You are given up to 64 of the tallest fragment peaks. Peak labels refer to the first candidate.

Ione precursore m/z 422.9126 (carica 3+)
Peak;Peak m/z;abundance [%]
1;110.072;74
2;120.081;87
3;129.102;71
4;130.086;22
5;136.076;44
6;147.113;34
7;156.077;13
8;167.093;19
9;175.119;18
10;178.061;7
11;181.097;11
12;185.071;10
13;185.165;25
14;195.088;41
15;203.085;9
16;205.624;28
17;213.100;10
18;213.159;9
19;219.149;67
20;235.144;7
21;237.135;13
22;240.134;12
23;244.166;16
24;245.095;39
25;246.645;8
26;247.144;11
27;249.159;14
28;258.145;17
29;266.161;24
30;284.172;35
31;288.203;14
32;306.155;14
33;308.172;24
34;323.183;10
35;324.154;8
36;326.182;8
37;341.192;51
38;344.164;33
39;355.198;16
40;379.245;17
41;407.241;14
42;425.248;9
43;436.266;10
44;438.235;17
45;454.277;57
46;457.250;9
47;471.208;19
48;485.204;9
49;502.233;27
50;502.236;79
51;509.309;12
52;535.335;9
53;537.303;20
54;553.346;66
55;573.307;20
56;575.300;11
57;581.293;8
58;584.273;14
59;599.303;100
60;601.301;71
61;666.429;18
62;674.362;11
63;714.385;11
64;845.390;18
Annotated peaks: 110.07 = immonium H | 129.10 = y1-H2O | 130.09 = y1-NH3 | 147.11 = y1 | 240.13 = b2-H2O | 258.15 = b2 | 266.16 = y2-H2O | 284.17 = y2 | 308.17 = int IGH | 323.18 = y3-H2O | 341.19 = y3 | 344.16 = int PM[Oxidation]V | 355.20 = b3 | 407.24 = int VIGH | 436.27 = y4-H2O | 438.24 = b4-CH4SO | 454.28 = y4 | 457.25 = int PM[Oxidation]VL | 485.20 = b4-NH3 | 502.23 = b4 | 537.30 = b5-CH4SO | 553.35 = y5 | 573.31 = a5 | 584.27 = b5-NH3 | 601.30 = b5 | 666.43 = y6 | 714.39 = b6
Possible identities:
  KEPM[Oxidation]VLVIGHK, probability 99%
Modifications: oxidation on M4
Chemical formula: C57H99N15O15S
Precursor mass error: -0.5 ppm
Matched intensity: 48%
Bonds covered: 9 of 10
Precursor neutral mass: 1265.716 Da

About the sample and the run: Species in the dataset: Spodoptera frugiperda and Trichoplusia ni. The sample: strain: Sf21; material: cells; extract: tryptic peptides, high pH reversed-phase prefractionated; method: MaxQuant Andromeda peak list, HCD FTMS. The enzyme used for digestion was trypsin. Note that fragments of known charge are reported as if singly charged.